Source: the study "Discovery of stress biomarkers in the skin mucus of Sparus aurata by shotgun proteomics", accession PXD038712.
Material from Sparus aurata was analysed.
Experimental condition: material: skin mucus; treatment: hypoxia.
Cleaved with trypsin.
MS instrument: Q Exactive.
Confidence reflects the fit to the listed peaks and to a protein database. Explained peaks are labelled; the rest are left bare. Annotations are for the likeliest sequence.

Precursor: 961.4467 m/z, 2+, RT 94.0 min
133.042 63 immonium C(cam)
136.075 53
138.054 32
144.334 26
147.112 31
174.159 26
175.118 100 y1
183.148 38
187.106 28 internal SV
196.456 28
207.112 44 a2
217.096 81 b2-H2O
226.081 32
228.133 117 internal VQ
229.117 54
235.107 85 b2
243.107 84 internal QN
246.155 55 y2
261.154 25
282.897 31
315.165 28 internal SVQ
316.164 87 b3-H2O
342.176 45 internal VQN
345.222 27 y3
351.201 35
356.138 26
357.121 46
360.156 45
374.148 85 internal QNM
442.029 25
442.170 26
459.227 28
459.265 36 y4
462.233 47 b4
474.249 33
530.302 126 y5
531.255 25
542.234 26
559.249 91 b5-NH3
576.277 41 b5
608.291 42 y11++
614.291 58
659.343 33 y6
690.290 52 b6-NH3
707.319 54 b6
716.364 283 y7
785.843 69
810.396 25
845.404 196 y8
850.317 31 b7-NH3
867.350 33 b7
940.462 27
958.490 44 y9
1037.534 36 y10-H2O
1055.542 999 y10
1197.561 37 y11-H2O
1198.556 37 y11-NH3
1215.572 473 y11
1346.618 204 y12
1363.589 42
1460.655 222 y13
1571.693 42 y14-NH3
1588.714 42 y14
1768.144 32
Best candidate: FSVQNMC[+57.0215]PIEGEANVAR
Certainty: firm
Molecular formula: C80H128N24O27S2 | Precursor error: -1.8 ppm | Matched intensity: 81% | Backbone bonds with an ion: 15 of 16 | Precursor neutral mass: 1920.879 Da | Residues whose order the peaks leave open: F1-S2